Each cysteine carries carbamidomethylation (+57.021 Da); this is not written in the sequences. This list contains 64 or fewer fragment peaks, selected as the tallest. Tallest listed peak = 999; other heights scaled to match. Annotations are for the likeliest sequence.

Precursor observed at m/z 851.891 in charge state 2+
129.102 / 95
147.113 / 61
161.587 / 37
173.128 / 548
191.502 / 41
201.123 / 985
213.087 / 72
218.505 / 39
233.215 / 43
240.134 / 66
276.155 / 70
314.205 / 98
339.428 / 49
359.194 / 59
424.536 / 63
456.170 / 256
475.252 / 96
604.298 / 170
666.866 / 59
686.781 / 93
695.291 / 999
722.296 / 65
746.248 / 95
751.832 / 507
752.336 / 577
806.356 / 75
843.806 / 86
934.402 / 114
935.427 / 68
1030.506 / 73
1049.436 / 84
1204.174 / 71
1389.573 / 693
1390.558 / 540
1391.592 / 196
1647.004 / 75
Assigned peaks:
* 147.113 = y_1 +K
* 276.155 = y_2 +E
* 475.252 = y_4 +AQ
* 604.298 = y_5 +E
* 806.356 = y_7 +SD
* 934.402 = y_8 +Q
* 1049.436 = y_9 +D
* 1389.573 = y_12 +PDQ
* 695.291 = y_12++
* 751.832 = y_13++ +L
* 201.123 = b_2 +TV
* 314.205 = b_3 +L
* 129.102 = y_1-H2O
* 686.781 = y_12-NH3++
* 173.128 = a_2
* 213.087 = int(PD)
* 456.170 = int(PDQD)
* 752.336 = y_13++ M+1
Matches:
#1 TVLPDQDQSDEAQEK [high]
Modifications: none | Elemental formula: C69H111N19O31 | Calculated monoisotopic mass: 1701.7693 Da | Matched intensity: 76% | Bonds covered: 9 of 14 | From protein: Ribosomal oxygenase 2 (RIOX2, Q8IUF8) | Location: 375-389 | Observed mass: 1701.767 Da

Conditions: Organism: Homo sapiens. The sample: strain: K562; treatment: none (nuclear proteome); extract: nuclear extract, FASP digest; method: label-free, SAX fractionation; fraction: SAX pH 6. For these spectra the fragmentation method was HCD.